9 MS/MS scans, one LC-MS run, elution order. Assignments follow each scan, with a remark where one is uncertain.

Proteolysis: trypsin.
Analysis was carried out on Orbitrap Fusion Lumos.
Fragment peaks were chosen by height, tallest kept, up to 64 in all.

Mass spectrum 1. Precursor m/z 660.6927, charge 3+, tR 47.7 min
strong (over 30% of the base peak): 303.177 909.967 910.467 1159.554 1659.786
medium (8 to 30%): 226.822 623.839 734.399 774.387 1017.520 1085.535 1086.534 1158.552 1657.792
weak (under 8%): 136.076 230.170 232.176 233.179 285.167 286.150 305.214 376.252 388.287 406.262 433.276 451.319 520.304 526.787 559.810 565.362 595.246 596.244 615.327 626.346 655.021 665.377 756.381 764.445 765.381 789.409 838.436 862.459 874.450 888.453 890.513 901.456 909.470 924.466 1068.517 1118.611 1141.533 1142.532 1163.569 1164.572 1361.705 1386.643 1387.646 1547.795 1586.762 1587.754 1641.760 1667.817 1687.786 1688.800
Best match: none found
Observed mass: 1979.056 Da

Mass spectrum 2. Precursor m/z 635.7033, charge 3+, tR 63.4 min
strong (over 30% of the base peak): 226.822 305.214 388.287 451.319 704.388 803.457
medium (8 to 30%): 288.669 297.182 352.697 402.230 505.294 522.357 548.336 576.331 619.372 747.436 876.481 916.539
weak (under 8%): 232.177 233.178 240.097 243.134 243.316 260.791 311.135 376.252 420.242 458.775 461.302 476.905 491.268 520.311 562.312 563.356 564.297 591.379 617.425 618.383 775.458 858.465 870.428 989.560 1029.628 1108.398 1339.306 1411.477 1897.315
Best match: [TMTpro]-AEAQVIIEQAN[Ammonia-loss]K[TMTpro]
Certainty: medium
Other candidates: [TMTpro]-AEAQVIIEQ[Ammonia-loss]ANK[TMTpro] - very low
Too few site-determining ions to place the modification firmly.
Observed mass: 1904.088 Da
Identified fragments (best match):
- 243.134: internal IE
- 305.214: intact tag
- 376.252: b1
- 451.319: y1
- 505.294: b2
- 548.336: y2
- 576.331: b3
- 619.372: y3
- 704.388: b4
- 747.436: y4
- 775.458: a5
- 803.457: b5
- 858.465: y5-H2O
- 876.481: y5
- 916.539: b6
- 989.560: y6
- 1029.628: b7

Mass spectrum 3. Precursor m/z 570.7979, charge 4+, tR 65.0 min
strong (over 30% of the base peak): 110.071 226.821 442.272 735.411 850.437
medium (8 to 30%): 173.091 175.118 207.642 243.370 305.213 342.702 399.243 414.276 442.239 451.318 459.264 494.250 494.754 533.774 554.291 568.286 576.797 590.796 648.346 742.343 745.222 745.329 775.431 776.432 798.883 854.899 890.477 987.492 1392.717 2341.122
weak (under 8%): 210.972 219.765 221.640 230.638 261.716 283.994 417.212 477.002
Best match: [TMTpro]-HIEIN[Ammonia-loss]GDNLHDYLGVQR
Certainty: medium
Observed mass: 2279.162 Da
Identified fragments:
- 110.071: immonium H
- 175.118: y1
- 221.640: b1^2+
- 305.213: intact tag
- 342.702: b3^2+
- 399.243: b4^2+
- 414.276: a1
- 417.212: y7-NH3^2+
- 442.239: y4-NH3
- 442.272: b1
- 459.264: y4
- 494.250: y8^2+
- 494.754: y8^2+ isotope
- 533.774: b7^2+
- 590.796: b8^2+
- 735.411: y6
- 742.343: y13^2+
- 798.883: y14^2+
- 850.437: y7
- 987.492: y8

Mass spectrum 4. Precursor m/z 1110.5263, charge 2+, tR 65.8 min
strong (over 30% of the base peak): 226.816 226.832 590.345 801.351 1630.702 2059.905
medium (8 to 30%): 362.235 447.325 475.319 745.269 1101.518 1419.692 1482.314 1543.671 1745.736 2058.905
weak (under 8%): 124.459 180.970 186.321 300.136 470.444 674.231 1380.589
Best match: [TMTpro]-GIN[Deamidated]SYYLTSDGSTMSYR
Certainty: fairly high
Calculated monoisotopic mass: 2219.0377 Da
Observed mass: 2219.038 Da
Identified fragments:
- 362.235: b1
- 447.325: a2
- 475.319: b2
- 590.345: b3
- 801.351: y7
- 1101.518: prec-H2O^2+
- 1419.692: b10
- 1543.671: y13
- 1630.702: y14
- 1745.736: y15

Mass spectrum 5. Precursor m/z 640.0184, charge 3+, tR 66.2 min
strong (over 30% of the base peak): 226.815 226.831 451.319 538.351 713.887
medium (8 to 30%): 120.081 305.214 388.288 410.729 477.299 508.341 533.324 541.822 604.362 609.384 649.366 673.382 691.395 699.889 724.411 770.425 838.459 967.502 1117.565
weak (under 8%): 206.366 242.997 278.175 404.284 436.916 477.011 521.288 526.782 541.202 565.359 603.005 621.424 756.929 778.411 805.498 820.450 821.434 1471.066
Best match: [TMTpro]-VEASFELNDASK[TMTpro]
Certainty: high
Calculated monoisotopic mass: 1917.0341 Da
Observed mass: 1917.033 Da
Identified fragments:
- 120.081: immonium F
- 305.214: intact tag
- 404.284: b1
- 410.729: y5-H2O^2+
- 451.319: y1
- 533.324: b2
- 538.351: y2
- 604.362: b3
- 609.384: y3
- 673.382: b4-H2O
- 691.395: b4
- 724.411: y4
- 820.450: b5-H2O
- 821.434: y5-NH3
- 838.459: b5
- 967.502: b6

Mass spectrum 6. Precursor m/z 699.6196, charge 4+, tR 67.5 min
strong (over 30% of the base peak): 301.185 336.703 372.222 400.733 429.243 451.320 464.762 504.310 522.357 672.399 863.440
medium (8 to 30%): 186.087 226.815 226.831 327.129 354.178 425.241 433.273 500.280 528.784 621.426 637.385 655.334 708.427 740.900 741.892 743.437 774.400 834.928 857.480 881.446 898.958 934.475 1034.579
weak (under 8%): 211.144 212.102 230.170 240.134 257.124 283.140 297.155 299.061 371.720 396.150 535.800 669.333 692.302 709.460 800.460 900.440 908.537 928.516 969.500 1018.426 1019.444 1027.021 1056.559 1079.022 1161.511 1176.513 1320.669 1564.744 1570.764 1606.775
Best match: [TMTpro]-GAAPAAGGAAAGGMPLVDPNDSVAK[TMTpro] plus a sodium ion in place of a proton (+21.982 Da), site not determined
Certainty: fairly high
Observed mass: 2794.449 Da
Identified fragments:
- 186.087: internal AGG
- 211.144: internal PL
- 212.102: internal PN
- 240.134: internal AAP
- 257.124: internal AAGG
- 297.155: internal PAAG
- 327.129: internal PND
- 354.178: internal PAAGG
- 433.273: b2
- 451.320: y1
- 504.310: b3
- 522.357: y2
- 621.426: y3
- 672.399: b5
- 740.900: y11^2+
- 743.437: b6
- 800.460: b7
- 834.928: y13^2+
- 857.480: b8
- 863.440: y14^2+
- 898.958: y15^2+
- 928.516: b9
- 934.475: y16^2+
- 1027.021: y19^2+
- 1034.579: y7

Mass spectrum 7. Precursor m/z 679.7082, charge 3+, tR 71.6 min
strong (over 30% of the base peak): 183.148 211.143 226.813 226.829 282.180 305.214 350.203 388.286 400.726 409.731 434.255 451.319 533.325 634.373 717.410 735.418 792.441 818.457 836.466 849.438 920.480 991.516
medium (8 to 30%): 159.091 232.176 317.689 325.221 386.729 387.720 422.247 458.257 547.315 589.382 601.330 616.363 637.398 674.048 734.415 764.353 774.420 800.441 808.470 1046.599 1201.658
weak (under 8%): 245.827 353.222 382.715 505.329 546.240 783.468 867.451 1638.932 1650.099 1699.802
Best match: [TMTpro]-EVTTTPLAADD[Dehydrated]WK[TMTpro]
Certainty: fairly high
Calculated monoisotopic mass: 2036.1076 Da
Observed mass: 2036.103 Da
Identified fragments:
- 159.091: immonium W
- 183.148: internal PL-CO
- 211.143: internal PL
- 282.180: internal PLA
- 305.214: intact tag
- 434.255: b1
- 451.319: y1
- 505.329: a2
- 533.325: b2
- 601.330: y8^2+
- 616.363: b3-H2O
- 634.373: b3
- 637.398: y2
- 717.410: b4-H2O
- 734.415: y3
- 735.418: b4
- 808.470: a5
- 818.457: b5-H2O
- 836.466: b5
- 849.438: y4
- 920.480: y5
- 991.516: y6
- 1046.599: b7
- 1201.658: y8

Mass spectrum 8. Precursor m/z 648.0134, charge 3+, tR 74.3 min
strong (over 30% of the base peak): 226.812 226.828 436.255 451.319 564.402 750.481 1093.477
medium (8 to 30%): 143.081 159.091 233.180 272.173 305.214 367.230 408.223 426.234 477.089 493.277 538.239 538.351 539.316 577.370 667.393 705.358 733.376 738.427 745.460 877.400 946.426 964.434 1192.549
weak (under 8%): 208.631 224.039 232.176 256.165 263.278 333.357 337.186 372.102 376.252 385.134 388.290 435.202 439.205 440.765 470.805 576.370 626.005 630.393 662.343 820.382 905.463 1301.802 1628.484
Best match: [TMTpro]-MGPDN[Deamidated]GSEVWLK[TMTpro]
Certainty: high
Calculated monoisotopic mass: 1941.0163 Da
Observed mass: 1941.018 Da
Identified fragments:
- 159.091: immonium W
- 305.214: intact tag
- 367.230: y3-NH3^2+
- 385.134: internal GPDN[Deamidated]
- 436.255: b1
- 451.319: y1
- 493.277: b2
- 564.402: y2
- 705.358: b4
- 750.481: y3
- 820.382: b5
- 877.400: b6
- 946.426: b7-H2O
- 964.434: b7
- 1093.477: b8
- 1192.549: b9

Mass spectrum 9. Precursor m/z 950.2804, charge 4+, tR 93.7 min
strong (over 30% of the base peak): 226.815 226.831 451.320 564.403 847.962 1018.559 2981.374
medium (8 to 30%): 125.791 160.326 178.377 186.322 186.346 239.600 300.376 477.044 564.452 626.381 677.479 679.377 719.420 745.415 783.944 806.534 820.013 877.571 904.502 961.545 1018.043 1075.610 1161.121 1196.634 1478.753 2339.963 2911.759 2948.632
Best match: [TMTpro]-SVNDVK[TMTpro]ADEQILDIGDASAQELAEILK[TMTpro] with an M+1 precursor
Certainty: high
Calculated monoisotopic mass: 3796.0927 Da
Observed mass: 3797.092 Da (M+1 peak)
Identified fragments:
- 451.320: y1
- 564.403: y2
- 626.381: b6^2+
- 677.479: y3
- 719.420: b8^2+
- 783.944: b9^2+
- 806.534: y4
- 847.962: b10^2+
- 877.571: y5
- 904.502: b11^2+
- 1018.559: b13^2+
- 1161.121: b16^2+
- 1196.634: b17^2+